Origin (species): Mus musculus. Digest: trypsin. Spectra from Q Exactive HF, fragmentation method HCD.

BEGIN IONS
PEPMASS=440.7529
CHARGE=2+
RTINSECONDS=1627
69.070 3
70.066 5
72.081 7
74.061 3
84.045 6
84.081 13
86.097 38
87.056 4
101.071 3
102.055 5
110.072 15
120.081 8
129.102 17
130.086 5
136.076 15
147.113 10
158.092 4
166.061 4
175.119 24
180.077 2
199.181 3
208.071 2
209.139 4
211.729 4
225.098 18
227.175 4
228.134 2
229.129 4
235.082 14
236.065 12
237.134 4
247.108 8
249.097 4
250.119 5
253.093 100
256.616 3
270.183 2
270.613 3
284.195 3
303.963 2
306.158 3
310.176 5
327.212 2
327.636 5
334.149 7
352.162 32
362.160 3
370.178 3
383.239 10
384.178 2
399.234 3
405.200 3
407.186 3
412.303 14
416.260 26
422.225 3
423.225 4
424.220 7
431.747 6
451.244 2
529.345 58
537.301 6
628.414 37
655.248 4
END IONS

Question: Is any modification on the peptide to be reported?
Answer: No, none to report.

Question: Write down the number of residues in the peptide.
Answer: A total of 8 residues.

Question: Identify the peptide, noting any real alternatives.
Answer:
1. DHVLGLAR - almost certain

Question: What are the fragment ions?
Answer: 72.08: V immonium, 86.10: L/I immonium, 110.07: H immonium, 158.09: y1-NH3, 175.12: y1, 209.14: int. HV-CO, 225.10: a2, 229.13: y2-NH3, 235.08: b2-H2O, 237.13: int. HV, 253.09: b2, 270.18: int. VLG, 284.20: int. LGL, 334.15: b3-H2O, 352.16: b3, 383.24: y7(2+), 399.23: y4-NH3, 416.26: y4, 431.75: parent-H2O(2+), 529.35: y5, 628.41: y6

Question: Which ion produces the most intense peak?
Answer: m/z 253.093 corresponds to b2, i.e. the first 2 residues (DH), charge 1+.